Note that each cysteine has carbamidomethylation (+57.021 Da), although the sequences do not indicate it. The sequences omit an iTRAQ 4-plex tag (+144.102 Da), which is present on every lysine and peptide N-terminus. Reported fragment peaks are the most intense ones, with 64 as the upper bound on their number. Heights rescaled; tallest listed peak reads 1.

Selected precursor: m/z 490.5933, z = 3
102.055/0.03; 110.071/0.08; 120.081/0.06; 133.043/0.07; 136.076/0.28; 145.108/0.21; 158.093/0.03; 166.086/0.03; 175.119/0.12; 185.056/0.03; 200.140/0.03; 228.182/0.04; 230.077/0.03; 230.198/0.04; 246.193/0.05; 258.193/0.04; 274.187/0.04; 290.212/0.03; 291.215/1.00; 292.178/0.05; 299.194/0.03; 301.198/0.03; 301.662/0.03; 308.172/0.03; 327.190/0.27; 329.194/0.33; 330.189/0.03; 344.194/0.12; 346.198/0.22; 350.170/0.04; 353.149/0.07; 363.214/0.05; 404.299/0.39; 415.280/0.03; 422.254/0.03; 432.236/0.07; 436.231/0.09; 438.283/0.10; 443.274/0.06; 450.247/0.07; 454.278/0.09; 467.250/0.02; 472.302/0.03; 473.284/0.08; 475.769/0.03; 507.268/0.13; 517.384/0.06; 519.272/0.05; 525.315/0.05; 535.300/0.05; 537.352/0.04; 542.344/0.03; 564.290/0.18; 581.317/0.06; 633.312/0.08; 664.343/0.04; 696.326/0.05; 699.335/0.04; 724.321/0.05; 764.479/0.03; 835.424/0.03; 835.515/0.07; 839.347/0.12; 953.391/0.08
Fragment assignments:
F immonium: 120.081
C(cam) immonium: 133.043
intact tag: 145.108
int. DN: 230.077
y1-NH3: 274.187
y1: 291.215
b1: 292.178
b2: 363.214
y2: 404.299
a3: 422.254
b3-H2O: 432.236
b3: 450.247
b4: 507.268
y3: 517.384
b5: 564.290
a6: 696.326
b6: 724.321
b7: 839.347
b8: 953.391
Call: FASGGCDNLIK
Estimated probability: 0.99
Alternatives: none found
Elemental formula: C58[13C]6H104N16[15N]2O19S; Calculated monoisotopic mass: 1468.7588 Da; Intensity explained: 47%; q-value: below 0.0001; Species: Mus musculus

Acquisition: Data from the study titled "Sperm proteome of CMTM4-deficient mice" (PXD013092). Taxon: Mus musculus. The sample: material: sperm; itraq mix: Cmtm4 knockout and wild type. The proteins were cleaved with trypsin. Analysis was carried out on Q Exactive.